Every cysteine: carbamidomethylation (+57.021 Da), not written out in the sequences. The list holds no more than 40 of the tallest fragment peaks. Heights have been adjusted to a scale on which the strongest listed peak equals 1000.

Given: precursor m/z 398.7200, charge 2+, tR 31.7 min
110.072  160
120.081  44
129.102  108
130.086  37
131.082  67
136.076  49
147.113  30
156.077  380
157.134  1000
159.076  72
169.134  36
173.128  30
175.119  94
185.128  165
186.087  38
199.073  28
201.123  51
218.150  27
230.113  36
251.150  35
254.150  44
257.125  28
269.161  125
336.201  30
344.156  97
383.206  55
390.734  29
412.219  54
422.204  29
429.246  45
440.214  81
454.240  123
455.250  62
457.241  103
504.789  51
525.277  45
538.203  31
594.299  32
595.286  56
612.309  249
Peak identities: 157.134 is a2, 156.077 is y1, 612.309 is y6, 185.128 is b2, 110.072 is imm(H), 269.161 is y2, 454.240 is y4, 344.156 is int SAAN, 159.076 is int SA, 131.082 is int SA-CO, 595.286 is y6-NH3, 383.206 is y3, 201.123 is int IS, 525.277 is y5, 254.150 is b3-H2O, 186.087 is int AN, 230.113 is int SAA, 251.150 is y2-H2O, 594.299 is y6-H2O, 173.128 is int IS-CO, 257.125 is int AAN
Leading candidate: AISAANLH (prob. 99%)
Calculated mass: 795.4239 Da | Error: +1.9 ppm | Cleavages seen: 6 of 7 | Source protein: Pre-mRNA-processing-splicing factor 8 (PRPF8, Q6P2Q9) | Protein's organism: Homo sapiens | Measured neutral mass: 795.425 Da | Order not shown by the fragments: A1-I2

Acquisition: The sample was prepared from Homo sapiens. Note that fragmentation was by HCD.